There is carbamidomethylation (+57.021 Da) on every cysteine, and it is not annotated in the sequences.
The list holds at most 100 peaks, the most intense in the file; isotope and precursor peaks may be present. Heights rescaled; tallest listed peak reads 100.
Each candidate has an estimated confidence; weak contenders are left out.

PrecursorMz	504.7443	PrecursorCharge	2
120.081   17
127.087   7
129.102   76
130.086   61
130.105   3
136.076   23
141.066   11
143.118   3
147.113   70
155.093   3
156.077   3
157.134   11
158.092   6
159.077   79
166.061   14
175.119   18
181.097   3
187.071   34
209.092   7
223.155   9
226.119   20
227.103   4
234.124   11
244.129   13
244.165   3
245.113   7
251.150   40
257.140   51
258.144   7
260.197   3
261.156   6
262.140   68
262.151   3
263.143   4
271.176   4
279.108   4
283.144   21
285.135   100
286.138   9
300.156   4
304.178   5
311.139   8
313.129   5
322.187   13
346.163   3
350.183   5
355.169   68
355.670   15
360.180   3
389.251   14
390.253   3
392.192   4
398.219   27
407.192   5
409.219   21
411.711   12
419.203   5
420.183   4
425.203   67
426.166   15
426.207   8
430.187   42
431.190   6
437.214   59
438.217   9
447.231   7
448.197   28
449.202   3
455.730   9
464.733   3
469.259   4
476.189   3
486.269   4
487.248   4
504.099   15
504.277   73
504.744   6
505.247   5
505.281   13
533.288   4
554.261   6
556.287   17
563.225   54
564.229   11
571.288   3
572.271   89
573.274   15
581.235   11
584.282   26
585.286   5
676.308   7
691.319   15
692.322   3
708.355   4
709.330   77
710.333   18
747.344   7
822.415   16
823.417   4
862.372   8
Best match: DAIHFYN[Deamidated]K, probability 0.99
PTMs: deamidation on N7 | Monoisotopic mass: 1007.4712 Da | Precursor error: +2.8 ppm | Intensity explained: 78% | Backbone bonds with an ion: 7 of 7 | Source protein: Stress-induced-phosphoprotein 1 (STIP1, P31948) | Protein positions: 318-325 | Stretches of unproven order: none
Peak labels:
147.11 → y1
262.14 → y2
425.20 → y3
572.27 → y4
709.33 → y5
355.17 → y5^2
822.42 → y6
411.71 → y6^2
447.23 → y7^2
187.07 → b2
300.16 → b3
437.21 → b4
584.28 → b5
747.34 → b6
862.37 → b7
129.10 → y1-H2O
130.09 → y1-NH3
244.13 → y2-H2O
245.11 → y2-NH3
407.19 → y3-H2O
554.26 → y4-H2O
419.20 → b4-H2O
159.08 → a2
409.22 → a4
556.29 → a5
504.74 → prec^2
223.16 → int IH-CO
251.15 → int IH
257.14 → int HF-CO
283.14 → int FY-CO
285.14 → int HF
311.14 → int FY
322.19 → int AIH
398.22 → int IHF
426.17 → int FYN[Deamidated]
448.20 → int HFY
469.26 → int AIHF
563.23 → int HFYN[Deamidated]
120.08 → imm. F
136.08 → imm. Y
130.11 → y1-H2O iso1
258.14 → int HF-CO iso1
263.14 → y2 iso1
286.14 → int HF iso1
355.67 → y5^2 iso1
426.21 → y3 iso1
438.22 → b4 iso1
449.20 → int HFY iso1
505.25 → prec^2 iso1
564.23 → int HFYN[Deamidated] iso1
573.27 → y4 iso1
585.29 → b5 iso1
710.33 → y5 iso1
823.42 → y6 iso1

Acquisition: The analysed material came from Homo sapiens. Experimental condition: clinical group: histologically normal; time: fetal; material: brain; extract: basic reversed-phase peptide fractionation; method: basic reversed-phase fractionation, LTQ Orbitrap Elite; fraction: 16. The proteins were cleaved with trypsin. The method of fragmentation was HCD.